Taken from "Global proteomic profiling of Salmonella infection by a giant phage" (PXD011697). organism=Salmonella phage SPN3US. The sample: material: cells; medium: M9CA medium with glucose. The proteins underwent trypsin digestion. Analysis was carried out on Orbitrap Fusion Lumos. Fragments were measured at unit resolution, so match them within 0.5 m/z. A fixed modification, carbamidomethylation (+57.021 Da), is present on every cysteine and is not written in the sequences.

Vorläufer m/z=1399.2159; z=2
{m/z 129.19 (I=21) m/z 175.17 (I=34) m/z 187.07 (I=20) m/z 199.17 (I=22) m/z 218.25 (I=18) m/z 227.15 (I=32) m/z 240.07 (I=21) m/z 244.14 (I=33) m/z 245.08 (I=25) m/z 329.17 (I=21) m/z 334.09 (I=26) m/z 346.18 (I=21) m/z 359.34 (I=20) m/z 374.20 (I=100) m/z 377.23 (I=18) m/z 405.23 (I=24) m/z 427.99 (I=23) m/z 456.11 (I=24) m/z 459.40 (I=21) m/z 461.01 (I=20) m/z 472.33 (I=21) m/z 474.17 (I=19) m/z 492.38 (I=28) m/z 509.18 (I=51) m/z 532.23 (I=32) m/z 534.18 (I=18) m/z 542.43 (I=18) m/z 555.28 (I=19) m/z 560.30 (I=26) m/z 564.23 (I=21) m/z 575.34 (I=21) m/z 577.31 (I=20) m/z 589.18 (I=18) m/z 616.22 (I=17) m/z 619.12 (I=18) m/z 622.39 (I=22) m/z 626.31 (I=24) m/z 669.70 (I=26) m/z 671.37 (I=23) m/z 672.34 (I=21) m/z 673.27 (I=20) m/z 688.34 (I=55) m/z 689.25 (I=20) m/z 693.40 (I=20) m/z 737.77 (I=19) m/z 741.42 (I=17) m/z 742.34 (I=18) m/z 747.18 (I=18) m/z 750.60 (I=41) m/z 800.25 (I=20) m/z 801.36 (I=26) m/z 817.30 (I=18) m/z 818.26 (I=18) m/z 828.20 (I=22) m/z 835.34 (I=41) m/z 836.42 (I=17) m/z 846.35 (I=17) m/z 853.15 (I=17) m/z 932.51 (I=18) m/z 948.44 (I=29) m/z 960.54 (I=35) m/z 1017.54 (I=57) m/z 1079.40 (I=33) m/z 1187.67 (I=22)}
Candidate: LMPEFWQFPTVSM[Oxidation]GLGPIGAIYQAK
Probability: 0.95
Error: +5.5 ppm
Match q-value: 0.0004
Measured neutral mass: 2796.417 Da
Stretches of unproven order: L1-M2, P3-Q7, P9-M13, G14-L15, P17-G19, A24-K25
Explained peaks:
ion	m/z
y2	218.25
b2-H2O	227.15
b2	245.08
y3-NH3	329.17
y3	346.18
y4	509.18
y5	622.39
y6	693.40
b7	932.51
y9	960.54
y10	1017.54
b8	1079.40
y12	1187.67